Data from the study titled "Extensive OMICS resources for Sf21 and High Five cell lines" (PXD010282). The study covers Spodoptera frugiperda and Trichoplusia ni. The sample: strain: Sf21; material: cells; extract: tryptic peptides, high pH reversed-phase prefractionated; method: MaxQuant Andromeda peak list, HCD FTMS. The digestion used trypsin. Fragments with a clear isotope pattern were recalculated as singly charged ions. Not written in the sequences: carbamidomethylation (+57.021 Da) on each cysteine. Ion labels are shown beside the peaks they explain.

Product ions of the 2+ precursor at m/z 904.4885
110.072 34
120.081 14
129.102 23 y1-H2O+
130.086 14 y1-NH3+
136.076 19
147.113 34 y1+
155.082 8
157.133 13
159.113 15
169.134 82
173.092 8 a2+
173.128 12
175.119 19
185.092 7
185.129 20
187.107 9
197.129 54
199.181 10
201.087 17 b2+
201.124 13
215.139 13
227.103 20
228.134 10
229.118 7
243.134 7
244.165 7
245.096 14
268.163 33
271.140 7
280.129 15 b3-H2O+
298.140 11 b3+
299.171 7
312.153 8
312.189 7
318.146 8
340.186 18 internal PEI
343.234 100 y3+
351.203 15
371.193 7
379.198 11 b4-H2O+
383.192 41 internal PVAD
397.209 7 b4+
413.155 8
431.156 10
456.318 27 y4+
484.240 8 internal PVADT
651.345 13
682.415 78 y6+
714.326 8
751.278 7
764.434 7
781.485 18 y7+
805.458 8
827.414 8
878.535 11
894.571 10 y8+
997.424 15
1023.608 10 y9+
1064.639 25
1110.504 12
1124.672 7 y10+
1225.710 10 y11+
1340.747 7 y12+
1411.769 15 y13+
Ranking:
- EAPVADTTEIVPEIPVK (0.99)
Modifications: none
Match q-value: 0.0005
Order taken from the database: E1-A2, P12-E13, P15-V16